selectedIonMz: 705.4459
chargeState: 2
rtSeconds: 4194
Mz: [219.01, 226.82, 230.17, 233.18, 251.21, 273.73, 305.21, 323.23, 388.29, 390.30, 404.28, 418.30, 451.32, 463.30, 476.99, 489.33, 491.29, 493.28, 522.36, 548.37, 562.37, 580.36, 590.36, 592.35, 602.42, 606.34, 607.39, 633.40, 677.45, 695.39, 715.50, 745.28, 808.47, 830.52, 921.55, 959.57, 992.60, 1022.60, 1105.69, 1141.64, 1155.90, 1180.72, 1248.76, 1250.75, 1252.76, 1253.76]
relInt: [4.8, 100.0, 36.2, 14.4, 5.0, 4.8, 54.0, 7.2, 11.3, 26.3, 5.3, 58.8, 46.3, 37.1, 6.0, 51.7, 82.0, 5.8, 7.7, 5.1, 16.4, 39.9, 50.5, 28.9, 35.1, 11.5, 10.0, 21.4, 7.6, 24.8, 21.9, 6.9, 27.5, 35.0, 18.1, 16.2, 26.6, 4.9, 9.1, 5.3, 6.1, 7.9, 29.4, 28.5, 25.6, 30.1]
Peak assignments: 451.32 [y1 +K[TMTpro]]; 580.36 [y2 +E]; 695.39 [y3 +D]; 808.47 [y4 +I]; 921.55 [y5 +I]; 992.60 [y6 +A]; 418.30 [b1 +[TMTpro]-I]; 489.33 [b2 +A]; 602.42 [b3 +I]; 715.50 [b4 +I]; 830.52 [b5 +D]; 959.57 [b6 +E]; 390.30 [a1]; 305.21 [intact tag]
Suggested sequence: [TMTpro]-IAIIDEK[TMTpro] (tentative, 50%) / [TMTpro]-IALLDEK[TMTpro] (tentative, 50%)
I/L variants: identical fragment masses.
Measured neutral mass: 1408.877 Da

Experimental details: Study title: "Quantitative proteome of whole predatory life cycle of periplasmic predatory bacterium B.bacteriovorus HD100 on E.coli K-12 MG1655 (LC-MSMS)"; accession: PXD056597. Species of origin: Bdellovibrio bacteriovorus HD100. Sample details: strain: HD100 and K-12 MG1655; material: cell pellet; genotype: wild type; medium: Ca/HEPES buffer. Enzyme: trypsin. Data acquired on Orbitrap Fusion Lumos.